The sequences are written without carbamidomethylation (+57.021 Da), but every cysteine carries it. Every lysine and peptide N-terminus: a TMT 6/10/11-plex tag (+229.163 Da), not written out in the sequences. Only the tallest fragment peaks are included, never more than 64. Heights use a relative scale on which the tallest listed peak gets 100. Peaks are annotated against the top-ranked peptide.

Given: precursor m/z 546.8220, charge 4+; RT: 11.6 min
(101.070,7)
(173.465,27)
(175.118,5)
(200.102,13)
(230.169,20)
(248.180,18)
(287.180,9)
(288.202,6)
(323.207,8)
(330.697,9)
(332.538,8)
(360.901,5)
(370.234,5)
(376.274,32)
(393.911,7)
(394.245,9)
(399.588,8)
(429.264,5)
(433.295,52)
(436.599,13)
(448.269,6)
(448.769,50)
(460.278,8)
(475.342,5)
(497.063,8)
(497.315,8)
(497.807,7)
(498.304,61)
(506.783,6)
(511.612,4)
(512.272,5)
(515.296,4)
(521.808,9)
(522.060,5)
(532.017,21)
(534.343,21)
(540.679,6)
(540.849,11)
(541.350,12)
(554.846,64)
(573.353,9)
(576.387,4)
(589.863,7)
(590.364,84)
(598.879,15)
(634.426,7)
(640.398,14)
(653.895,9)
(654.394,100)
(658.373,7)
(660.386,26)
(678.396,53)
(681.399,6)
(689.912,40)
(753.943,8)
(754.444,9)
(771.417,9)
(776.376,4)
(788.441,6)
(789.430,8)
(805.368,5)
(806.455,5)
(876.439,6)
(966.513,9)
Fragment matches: 376.274: y1, 433.295: y2, 534.343: y3, 678.396: y5, 806.455: y6, 448.769: b4++, 498.304: b5++, 332.538: b5+++, 554.846: b6++, 370.234: b6+++, 590.364: b7++, 393.911: b7+++, 654.394: b8++, 436.599: b8+++, 689.912: b9++, 460.278: b9+++, 753.943: b10++, 573.353: y4-H2O, 287.180: y4-H2O++, 660.386: y5-H2O, 330.697: y5-H2O++, 788.441: y6-H2O, 789.430: y6-NH3, 681.399: b9-NH3++, 200.102: AQ internal, 101.070: imm. Q, 230.169: intact tag, 394.245: b7+++ iso1, 754.444: b10++ iso1
Suggested sequence: KGHDVIAQAQSGTGK (99%)
Molecular formula: C86[13C]12H165N24[15N]3O28
Matched intensity: 71%
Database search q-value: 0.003
Observed mass: 2183.259 Da
Residues whose order the peaks leave open: K1-D4, S11-G12

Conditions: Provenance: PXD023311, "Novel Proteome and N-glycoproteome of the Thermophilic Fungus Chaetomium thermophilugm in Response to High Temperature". The analysed material came from Thermochaetoides thermophila. Sample details: strain: CGMCC 3.17990; material: mycelium; medium: CCM medium; time: 3 days growth; temperature: 30, 50 and 55 °C mixed in one TMT set; fraction: 14. The proteins underwent trypsin digestion. Recorded with HCD fragmentation (instrument: Q Exactive Plus).